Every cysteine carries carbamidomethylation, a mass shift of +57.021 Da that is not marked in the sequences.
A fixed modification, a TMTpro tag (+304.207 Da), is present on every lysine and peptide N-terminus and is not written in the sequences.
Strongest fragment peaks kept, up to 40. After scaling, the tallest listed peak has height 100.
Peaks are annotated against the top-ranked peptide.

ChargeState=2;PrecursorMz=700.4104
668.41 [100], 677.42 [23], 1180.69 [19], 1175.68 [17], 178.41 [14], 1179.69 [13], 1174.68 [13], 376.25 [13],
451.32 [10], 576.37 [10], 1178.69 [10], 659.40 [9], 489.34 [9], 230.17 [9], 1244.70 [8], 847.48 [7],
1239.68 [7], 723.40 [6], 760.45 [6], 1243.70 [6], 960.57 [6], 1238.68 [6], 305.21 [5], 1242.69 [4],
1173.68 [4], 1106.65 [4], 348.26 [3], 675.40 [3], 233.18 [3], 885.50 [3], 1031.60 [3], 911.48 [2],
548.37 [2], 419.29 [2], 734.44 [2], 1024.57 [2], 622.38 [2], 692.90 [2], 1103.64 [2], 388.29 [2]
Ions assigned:
intact tag 305.21
a1 348.26
b1 376.25
y1 451.32
b2 489.34
a3 548.37
b3 576.37
y3-H2O 659.40
parent-CH4SO 2+ 668.41
y3 677.42
b4 723.40
y4-CH4SO 760.45
y5-CH4SO 847.48
b6-CH4SO 885.50
y5 911.48
y6-CH4SO 960.57
y6 1024.57
Sequence: ALSM(+15.99)PEK [99%]
Modifications: oxidation on M4
Chemical formula: C49[13C]14H108N10[15N]4O18S
Theoretical neutral mass: 1398.8038 Da
Precursor error: +1.8 ppm
Share of listed intensity explained: 59%
Cleavages seen: 5 of 6
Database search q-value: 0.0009
Protein: F-box only protein 7 (FBXO7, Q9Y3I1)
Protein positions: 221-227
Species: Homo sapiens
Observed mass: 1398.806 Da
Order not shown by the fragments: P5-E6

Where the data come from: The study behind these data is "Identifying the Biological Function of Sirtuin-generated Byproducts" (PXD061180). The sample was sourced from Homo sapiens. Experimental condition: strain: HCT116; material: cell lysate; extract: soluble fraction after 48-58 °C heat gradient; multiplexed treatments: water control, O-acetyl-ADP-ribose, ADP-ribose, nicotinamide, NAD, AMP (1 mM each). Enzymatic digestion was performed using trypsin. Which instrument and fragmentation? Orbitrap Fusion Lumos and HCD.